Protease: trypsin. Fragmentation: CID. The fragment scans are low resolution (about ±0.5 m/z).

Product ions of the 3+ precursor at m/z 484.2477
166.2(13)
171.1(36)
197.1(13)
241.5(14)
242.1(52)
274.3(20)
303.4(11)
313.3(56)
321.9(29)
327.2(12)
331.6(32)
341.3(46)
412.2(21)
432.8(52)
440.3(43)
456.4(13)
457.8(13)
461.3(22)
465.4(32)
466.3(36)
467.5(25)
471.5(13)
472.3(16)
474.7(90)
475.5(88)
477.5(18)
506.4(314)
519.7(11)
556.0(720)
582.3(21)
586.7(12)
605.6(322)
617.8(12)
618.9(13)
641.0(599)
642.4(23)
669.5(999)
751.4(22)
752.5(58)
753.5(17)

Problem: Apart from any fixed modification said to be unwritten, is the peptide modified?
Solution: No modifications to list.

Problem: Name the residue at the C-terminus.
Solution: R (arginine).

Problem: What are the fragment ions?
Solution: y4^2+ = 274.3, y7^2+ = 432.8, y8^2+ = 506.4, y9^2+ = 556.0, y10^2+ = 605.6, y11^2+ = 641.0, y12^2+ = 669.5, b2 = 171.1, b3 = 242.1, b4 = 341.3, b5 = 440.3

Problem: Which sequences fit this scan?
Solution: IGAVVFSDDSERR
How sure: firm, 99%

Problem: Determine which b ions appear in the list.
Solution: b2, b3, b4 and b5.

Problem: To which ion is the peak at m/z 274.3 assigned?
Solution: The m/z 274.3 peak is y4^2+, meaning the last 4 residues (SERR), charge 2+.

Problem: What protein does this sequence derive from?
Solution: Collagen alpha-6(VI) chain (CGI_10022004, K1Q9Z2), residues 571 to 583; it is shared, with other genes numbering 7.

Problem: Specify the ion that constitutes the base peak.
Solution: Peak m/z 669.5 -> y12^2+: the last 12 residues (GAVVFSDDSERR), charge 2+.